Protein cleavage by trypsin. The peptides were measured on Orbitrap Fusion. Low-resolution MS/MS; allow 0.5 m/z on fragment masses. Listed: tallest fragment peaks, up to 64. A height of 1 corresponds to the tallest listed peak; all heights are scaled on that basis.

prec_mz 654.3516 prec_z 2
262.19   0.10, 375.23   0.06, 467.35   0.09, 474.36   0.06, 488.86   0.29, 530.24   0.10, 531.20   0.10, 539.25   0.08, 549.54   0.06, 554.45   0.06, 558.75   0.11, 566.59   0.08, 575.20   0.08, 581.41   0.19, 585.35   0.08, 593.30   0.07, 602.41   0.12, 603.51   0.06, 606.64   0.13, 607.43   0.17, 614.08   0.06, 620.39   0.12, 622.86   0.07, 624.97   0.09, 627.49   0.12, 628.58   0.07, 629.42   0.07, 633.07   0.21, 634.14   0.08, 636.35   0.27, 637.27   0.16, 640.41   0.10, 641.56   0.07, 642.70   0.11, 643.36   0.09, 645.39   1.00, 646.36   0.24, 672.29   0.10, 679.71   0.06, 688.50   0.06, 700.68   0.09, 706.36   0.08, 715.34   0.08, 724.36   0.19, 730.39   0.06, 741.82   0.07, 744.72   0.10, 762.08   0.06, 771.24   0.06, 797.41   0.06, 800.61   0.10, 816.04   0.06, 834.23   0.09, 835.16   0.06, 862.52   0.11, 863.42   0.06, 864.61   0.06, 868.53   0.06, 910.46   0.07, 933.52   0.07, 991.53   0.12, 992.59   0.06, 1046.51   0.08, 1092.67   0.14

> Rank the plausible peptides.
TNTEFIQVISR, probability 0.99

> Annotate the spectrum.
y2 (262.19), y3 (375.23), y4 (474.36), y5 (602.41), y6 (715.34), y7 (862.52), y8 (991.53), y9 (1092.67), b5 (593.30), b6 (706.36), b8 (933.52), b9 (1046.51), y5-NH3 (585.35), b5-H2O (575.20), b6-H2O (688.50), p-H2O²⁺ (645.39), y5+i (603.51), y7+i (863.42), y8+i (992.59)